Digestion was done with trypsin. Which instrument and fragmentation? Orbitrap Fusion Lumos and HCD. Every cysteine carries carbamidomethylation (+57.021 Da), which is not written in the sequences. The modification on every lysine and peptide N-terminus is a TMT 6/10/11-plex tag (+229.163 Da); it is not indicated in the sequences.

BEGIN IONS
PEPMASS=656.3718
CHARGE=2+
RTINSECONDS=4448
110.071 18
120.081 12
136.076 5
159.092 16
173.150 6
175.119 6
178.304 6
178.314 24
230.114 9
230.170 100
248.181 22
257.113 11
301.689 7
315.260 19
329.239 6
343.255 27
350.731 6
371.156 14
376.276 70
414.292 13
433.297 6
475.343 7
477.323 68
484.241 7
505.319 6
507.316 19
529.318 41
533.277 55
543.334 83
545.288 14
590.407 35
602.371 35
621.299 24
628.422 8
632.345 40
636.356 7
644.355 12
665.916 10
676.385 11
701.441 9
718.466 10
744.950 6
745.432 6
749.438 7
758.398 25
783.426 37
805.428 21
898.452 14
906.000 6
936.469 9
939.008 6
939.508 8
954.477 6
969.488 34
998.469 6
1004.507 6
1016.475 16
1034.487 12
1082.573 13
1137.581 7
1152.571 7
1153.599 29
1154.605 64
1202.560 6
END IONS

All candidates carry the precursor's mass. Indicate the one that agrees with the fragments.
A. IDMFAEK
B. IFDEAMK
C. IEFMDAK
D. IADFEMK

Final answer: D, IADFEMK. Matching b and y ions: 5 for A, 6 for B, 4 for C and 12 for D.

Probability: 99%
Peak labels: y1 = 376.276, y2 = 507.316, y3 = 636.356, y4 = 783.426, y5 = 898.452, y6 = 969.488, b1 = 343.255, b2 = 414.292, b3 = 529.318, b4 = 676.385, b5 = 805.428, b6 = 936.469, a1 = 315.260, immonium F = 120.081, cleaved tag = 230.170